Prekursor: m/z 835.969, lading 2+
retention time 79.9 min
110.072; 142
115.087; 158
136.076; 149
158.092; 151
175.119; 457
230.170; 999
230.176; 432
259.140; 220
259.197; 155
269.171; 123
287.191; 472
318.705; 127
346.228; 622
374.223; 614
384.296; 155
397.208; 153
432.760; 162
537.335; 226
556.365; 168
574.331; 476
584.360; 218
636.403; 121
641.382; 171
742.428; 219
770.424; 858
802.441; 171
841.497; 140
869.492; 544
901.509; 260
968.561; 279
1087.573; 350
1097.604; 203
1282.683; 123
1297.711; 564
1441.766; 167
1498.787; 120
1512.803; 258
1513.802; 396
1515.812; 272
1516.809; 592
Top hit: (+229.16)-GSPLGEVVEQGITR
Confidence: very high
Mods: a TMT 6/10/11-plex tag on the N-terminus
Molecular formula: C69[13C]4H124N19[15N]O24
Theoretical neutral mass: 1669.9202 Da
Share of listed intensity explained: 70%
Cleavages seen: 10 of 13
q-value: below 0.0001
Source protein: Small ribosomal subunit protein mS29 (DAP3, P51398)
Residues: 219-232
Measured neutral mass: 1669.923 Da
Residues whose order the peaks leave open: P3-L4, Q10-G11, I12-T13
Fragment annotation: 158.092 y1-NH3+, 175.119 y1+, 230.170 whole tag, 259.140 y2-NH3+, 259.197 a1+, 287.191 b1+, 346.228 a2+, 374.223 b2+, 397.208 internal PLGE, 556.365 a4+, 574.331 y5+, 584.360 b4+, 641.382 b5+, 742.428 a6+, 770.424 b6+, 802.441 y7+, 841.497 a7+, 869.492 b7+, 901.509 y8+, 968.561 b8+, 1087.573 y10+, 1097.604 b9+, 1282.683 b11+, 1297.711 y12+

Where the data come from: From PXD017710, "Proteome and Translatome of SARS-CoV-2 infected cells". Material from Homo sapiens was analysed. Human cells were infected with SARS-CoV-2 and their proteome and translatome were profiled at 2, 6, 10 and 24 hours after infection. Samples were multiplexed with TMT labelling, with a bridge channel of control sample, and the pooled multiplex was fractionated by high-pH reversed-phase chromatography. The sample: run type: fraction series; material: cells; fraction: 3. The peptides result from digestion with trypsin. MS/MS on Q Exactive HF, fragmentation by HCD.